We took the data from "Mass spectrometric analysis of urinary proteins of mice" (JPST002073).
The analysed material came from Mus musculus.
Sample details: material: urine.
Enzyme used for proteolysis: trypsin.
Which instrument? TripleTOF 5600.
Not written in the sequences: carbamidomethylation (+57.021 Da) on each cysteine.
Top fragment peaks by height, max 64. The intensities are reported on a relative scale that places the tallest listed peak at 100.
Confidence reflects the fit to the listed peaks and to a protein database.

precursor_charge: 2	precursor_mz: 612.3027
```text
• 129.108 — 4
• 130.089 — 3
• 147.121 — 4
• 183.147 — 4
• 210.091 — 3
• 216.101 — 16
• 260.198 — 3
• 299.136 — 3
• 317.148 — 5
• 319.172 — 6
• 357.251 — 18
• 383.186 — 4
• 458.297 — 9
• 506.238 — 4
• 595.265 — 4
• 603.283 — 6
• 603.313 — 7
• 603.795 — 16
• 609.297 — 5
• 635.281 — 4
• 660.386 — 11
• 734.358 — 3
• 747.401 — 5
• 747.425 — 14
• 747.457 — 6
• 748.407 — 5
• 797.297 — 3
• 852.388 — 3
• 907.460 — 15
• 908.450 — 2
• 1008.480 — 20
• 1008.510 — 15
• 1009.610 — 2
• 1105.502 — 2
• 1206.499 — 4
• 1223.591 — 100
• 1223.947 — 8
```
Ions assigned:
- 260.198: y2
- 357.251: y3
- 458.297: y4
- 660.386: y6
- 747.425: y7
- 907.460: y8
- 1008.510: y9
- 216.101: b2
- 317.148: b3
- 130.089: y1-NH3
- 299.136: b3-H2O
- 603.795: parent-NH3 2+
Peptide call: TNTCSTTTPLK
Est. probability: 0.99
Calculated mass: 1222.5864 Da
Error: +3.7 ppm
Intensity explained: 37%
Backbone bonds with an ion: 7 of 10
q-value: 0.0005
Taxon: Mus musculus